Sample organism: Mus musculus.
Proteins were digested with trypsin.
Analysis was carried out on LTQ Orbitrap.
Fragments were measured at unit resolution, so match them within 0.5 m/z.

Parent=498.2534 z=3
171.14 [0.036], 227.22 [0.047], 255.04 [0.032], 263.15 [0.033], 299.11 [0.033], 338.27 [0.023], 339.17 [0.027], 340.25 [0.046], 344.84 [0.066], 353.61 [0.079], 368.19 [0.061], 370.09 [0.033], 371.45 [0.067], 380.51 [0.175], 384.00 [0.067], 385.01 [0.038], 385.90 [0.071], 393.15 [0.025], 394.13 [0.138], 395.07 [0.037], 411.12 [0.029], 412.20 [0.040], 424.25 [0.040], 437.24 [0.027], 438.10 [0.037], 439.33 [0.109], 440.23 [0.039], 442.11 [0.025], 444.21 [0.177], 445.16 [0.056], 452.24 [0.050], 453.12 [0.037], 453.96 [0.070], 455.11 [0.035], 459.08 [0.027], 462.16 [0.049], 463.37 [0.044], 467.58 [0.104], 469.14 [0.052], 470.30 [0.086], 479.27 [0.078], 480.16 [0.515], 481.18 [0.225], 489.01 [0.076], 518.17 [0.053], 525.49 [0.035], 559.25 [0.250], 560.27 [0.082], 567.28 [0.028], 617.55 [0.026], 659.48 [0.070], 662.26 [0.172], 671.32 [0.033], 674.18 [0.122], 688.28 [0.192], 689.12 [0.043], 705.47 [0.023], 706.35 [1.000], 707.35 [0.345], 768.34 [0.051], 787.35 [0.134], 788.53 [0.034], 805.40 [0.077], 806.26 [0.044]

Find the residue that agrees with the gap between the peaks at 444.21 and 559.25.
With a residue mass of 115.03, aspartate (D) matches the gap of 115.04.

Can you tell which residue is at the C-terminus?
The residue is lysine (K).

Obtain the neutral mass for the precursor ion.
(m/z − 1.00728) × 3 = 1491.738 Da.

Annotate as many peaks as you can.
* 706.35 = y6
* 707.35 = y6 isotope
* 559.25 = y5
* 688.28 = b6
* 444.21 = y4
* 662.26 = y11++
* 394.13 = b7++
* 787.35 = b7
* 674.18 = b12++
* 467.58 = b8++
* 560.27 = y5 isotope
* 805.40 = y7
* 445.16 = y4 isotope
* 806.26 = y7 isotope
* 689.12 = b6 isotope
* 171.14 = b2
* 788.53 = b7 isotope
* 299.11 = b3

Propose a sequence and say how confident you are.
{"GLKNC[+57.0215]DVFDPVTK": "high, 99%"}

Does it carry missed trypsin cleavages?
Missed cleavage count: 1; located after K3.